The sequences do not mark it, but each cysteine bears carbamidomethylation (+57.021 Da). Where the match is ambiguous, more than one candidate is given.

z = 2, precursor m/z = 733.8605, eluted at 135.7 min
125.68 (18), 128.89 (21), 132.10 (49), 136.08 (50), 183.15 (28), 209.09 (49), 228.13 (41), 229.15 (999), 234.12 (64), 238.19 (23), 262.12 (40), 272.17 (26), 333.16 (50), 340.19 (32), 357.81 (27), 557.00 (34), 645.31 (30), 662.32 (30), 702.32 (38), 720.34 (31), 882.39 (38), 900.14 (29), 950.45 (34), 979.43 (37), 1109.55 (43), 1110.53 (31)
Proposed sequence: NFADTLGYNIEPI
Assignment confidence: 0.99
Share of listed intensity explained: 80%; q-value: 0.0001; Protein's organism: Homo sapiens; Precursor neutral mass: 1465.706 Da; Cleavage: one end was not made by the enzyme
Explained peaks: 132.10: y1, 229.15: y2, 262.12: b2, 333.16: b3, 662.32: b6, 882.39: b8, 1109.55: b10, 340.19: y3-18, 702.32: b7-17, 979.43: b9-17, 234.12: a2, 228.13: internal NI, 136.08: immonium Y

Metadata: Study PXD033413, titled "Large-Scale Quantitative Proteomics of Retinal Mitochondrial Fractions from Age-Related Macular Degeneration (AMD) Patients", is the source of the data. Origin (species): Homo sapiens. Proteolysis: trypsin. Spectra from Orbitrap Fusion Lumos.